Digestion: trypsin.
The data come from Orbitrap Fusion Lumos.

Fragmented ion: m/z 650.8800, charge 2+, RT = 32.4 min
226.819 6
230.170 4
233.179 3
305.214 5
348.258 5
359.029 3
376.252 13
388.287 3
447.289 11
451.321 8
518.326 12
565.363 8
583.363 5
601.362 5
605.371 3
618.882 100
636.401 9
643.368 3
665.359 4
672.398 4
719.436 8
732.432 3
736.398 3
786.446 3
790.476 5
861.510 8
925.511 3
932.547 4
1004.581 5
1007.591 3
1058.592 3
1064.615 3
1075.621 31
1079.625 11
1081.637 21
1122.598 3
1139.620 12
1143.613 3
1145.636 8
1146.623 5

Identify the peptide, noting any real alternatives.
{"(tmtpro)-AAAM(ox)ANK(tmtpro)": 0.99}

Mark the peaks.
y1 (451.321); y2 (565.363); y3 (636.401); y6 (925.511); b1 (376.252); b2 (447.289); b3 (518.326); b4 (665.359); b5 (736.398); y4-CH4SO (719.436); y5-CH4SO (790.476); y6-CH4SO (861.510); b4-CH4SO (601.362); b5-CH4SO (672.398); b6-CH4SO (786.446); a1 (348.258); prec-CH4SO^2 (618.882); intact tag (305.214)